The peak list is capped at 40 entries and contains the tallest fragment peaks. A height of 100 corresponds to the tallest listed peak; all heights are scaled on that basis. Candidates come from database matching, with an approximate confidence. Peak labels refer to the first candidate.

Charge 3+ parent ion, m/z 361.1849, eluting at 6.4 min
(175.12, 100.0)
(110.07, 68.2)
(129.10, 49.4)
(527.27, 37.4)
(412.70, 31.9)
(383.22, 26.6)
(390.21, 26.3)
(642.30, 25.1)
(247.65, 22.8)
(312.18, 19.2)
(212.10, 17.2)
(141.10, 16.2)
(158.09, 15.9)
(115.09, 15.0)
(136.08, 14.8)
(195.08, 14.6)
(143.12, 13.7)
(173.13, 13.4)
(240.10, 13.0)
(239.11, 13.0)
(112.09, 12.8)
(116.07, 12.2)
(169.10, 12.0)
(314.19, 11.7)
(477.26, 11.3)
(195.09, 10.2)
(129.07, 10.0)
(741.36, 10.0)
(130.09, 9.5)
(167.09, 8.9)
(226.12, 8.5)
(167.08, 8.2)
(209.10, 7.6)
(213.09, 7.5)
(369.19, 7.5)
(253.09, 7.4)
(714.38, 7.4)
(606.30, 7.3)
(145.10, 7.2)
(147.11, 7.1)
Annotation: y1 175.12 | imm. H 110.07 | y4 527.27 | y7-H2O++ 412.70 | y3 390.21 | y5 642.30 | a2 141.10 | y1-NH3 158.09 | imm. R-NH3 112.09 | b2 169.10 | y6 741.36 | DH internal 253.09
Candidate sequences: {"PAATVDHSQR": 0.99}
Modifications: none | Elemental formula: C44H72N16O16 | Calculated monoisotopic mass: 1080.5312 Da | Mass error: +1.5 ppm | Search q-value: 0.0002 | Organism: Mus musculus | Measured neutral mass: 1080.533 Da | Order taken from the database: P1-A2, A3-T4, S8-Q9

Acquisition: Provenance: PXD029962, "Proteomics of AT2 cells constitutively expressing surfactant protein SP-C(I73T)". The biological material was derived from Mus musculus. Conditions of this sample: strain: C57BL/6J; material: isolated lung alveolar type 2 cells; genotype: Sftpc I73T knock-in with Emc3 deletion in AT2 cells (I73T/CreERT;Emc3 flox/flox). Peptides were produced with trypsin as the protease. Fragmentation by HCD; spectra measured on Q Exactive HF.